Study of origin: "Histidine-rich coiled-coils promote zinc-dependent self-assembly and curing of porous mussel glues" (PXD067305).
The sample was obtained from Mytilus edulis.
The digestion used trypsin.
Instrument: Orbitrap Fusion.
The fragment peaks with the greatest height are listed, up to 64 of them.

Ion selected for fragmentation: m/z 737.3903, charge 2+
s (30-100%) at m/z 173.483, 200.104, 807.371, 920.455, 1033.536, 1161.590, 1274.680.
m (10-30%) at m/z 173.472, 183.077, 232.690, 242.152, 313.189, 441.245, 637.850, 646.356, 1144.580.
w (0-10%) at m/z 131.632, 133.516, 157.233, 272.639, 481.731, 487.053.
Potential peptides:
  AQLQILC(+58.01)DDLKR	99%
Modifications: carboxymethylation on C7
Monoisotopic mass: 1472.7657 Da
Explained intensity: 80%
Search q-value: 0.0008
Measured neutral mass: 1472.766 Da
Interpreted peaks:
183.077,b2-NH3
200.104,b2
242.152,internal QL
313.189,b3
441.245,b4
637.850,y10^2
646.356,y5
807.371,y6
920.455,y7
1033.536,y8
1144.580,y9-NH3
1161.590,y9
1274.680,y10